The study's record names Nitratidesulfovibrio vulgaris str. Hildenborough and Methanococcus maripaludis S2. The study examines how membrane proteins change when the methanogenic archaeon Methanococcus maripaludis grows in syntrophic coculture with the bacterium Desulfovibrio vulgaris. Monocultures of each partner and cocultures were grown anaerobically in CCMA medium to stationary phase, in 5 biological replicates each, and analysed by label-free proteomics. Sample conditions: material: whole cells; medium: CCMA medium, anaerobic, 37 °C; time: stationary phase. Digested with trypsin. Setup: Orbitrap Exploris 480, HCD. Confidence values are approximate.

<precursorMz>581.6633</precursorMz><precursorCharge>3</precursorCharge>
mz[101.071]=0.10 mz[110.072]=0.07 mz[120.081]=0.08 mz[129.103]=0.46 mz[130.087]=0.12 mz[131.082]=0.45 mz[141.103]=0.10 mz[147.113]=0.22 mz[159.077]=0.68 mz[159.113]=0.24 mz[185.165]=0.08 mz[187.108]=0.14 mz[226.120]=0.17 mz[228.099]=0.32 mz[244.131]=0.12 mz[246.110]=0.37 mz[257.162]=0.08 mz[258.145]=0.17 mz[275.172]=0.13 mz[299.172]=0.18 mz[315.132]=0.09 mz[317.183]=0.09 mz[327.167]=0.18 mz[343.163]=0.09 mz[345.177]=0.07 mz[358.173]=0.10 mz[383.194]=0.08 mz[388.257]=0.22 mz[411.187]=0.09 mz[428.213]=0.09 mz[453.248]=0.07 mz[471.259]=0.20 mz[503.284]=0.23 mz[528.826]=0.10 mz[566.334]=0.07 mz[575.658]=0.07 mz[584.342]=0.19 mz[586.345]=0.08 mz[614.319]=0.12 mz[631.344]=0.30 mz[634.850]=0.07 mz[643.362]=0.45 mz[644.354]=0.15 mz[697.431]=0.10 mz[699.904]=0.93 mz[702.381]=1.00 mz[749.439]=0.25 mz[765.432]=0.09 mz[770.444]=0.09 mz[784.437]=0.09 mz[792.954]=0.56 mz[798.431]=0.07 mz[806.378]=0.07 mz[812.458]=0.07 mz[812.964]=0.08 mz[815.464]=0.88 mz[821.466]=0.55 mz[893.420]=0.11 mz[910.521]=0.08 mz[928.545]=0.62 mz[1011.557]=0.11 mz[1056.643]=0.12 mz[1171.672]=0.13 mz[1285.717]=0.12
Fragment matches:
mz,ion
702.38,y6
699.90,y12++
815.46,y7
159.08,b2
928.55,y8
792.95,y14++
821.47,y15++
129.10,y1-H2O
131.08,a2
643.36,y11++
246.11,b3
228.10,b3-H2O
631.34,y5
749.44,y13++
159.11,internal-SV-CO
503.28,y4
388.26,y3
147.11,y1
471.26,internal-LNDK
327.17,b4-H2O
258.15,y2-NH3
187.11,internal-SV
275.17,y2
1171.67,y10
1056.64,y9
130.09,y1-NH3
1285.72,y11
244.13,internal-DK
614.32,y5-NH3
101.07,imm. Q
528.83,y9++
358.17,internal-NDK
784.44,y14-NH3++
317.18,a4
428.21,internal-LAQD
315.13,internal-AQD
343.16,internal-LND
586.35,y10++
812.96,y15-H2O++ M+1
257.16,y2-H2O
634.85,y11-NH3++
798.43,y7-NH3
812.46,y15-H2O++
345.18,b4
575.66,parent-H2O+++
Proposed peptide: TGSVLNDKLLAQDLQK
Probability correct: 0.99
Other possibilities: none
Modified residues: none
Calculated mass: 1741.9574 Da
Error: +6.1 ppm
Cleavages seen: 15 of 15
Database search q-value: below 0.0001
Neutral mass: 1741.968 Da